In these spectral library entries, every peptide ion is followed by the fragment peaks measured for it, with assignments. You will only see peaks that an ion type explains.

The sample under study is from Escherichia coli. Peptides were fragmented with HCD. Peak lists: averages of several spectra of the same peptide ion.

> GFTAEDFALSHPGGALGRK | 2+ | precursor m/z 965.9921
205.098,10.6 "b2";
306.145,14.1 "b3";
359.172,9.3 "b4-H2O";
655.874,15.1 "y13^2";
656.376,15.3 "y13^2 iso1";
755.456,100.0 "y8";
892.520,35.4 "y9";
956.995,31.3 "parent-H2O^2";
957.499,47.5 "parent-H2O^2 iso1";
957.984,41.8 "parent-H2O^2 iso2";
979.548,42.4 "y10";
1092.631,21.4 "y11";
1163.674,20.1 "y12";
1176.541,15.6 "b11"
Confidence in the match: 0.99

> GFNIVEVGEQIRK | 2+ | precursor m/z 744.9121
120.081,21.5 "immonium F";
129.102,26.4 "y1-H2O";
147.113,13.7 "y1";
177.102,24.0 "a2";
200.139,21.7 "int(NI-CO)";
205.097,25.3 "b2";
228.134,13.6 "int(NI)";
319.140,81.7 "b3";
404.229,26.2 "a4";
432.224,27.9 "b4";
529.304,9.2 "y9^2";
544.355,7.8 "y4";
642.868,9.6 "y11^2";
730.420,54.0 "y6";
829.489,42.3 "y7";
958.529,85.0 "y8";
1057.598,100.0 "y9";
1170.684,13.4 "y10"
Confidence in the match: 0.99

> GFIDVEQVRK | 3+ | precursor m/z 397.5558
84.045,2.6 "immonium E-H2O";
84.081,6.4 "immonium K-NH3";
86.097,100.0 "immonium L/I";
102.055,2.9 "immonium E";
120.081,82.8 "immonium F";
129.102,7.6 "y1-H2O";
130.086,4.5 "y1-NH3";
147.113,8.5 "y1";
177.102,79.3 "a2";
187.107,24.1 "int(DV-CO)";
205.097,10.9 "b2";
215.102,6.3 "int(DV)";
303.213,3.9 "y2";
321.190,4.7 "y5-H2O^2";
330.195,3.9 "y5^2";
379.729,13.8 "y6^2";
402.285,4.5 "y3";
437.242,19.8 "y7^2";
493.784,12.5 "y8^2";
530.341,13.4 "y4";
641.372,2.5 "y5-H2O";
642.359,2.5 "y5-NH3";
659.382,24.2 "y5";
758.450,12.3 "y6";
873.477,15.1 "y7"
Confidence in the match: 0.99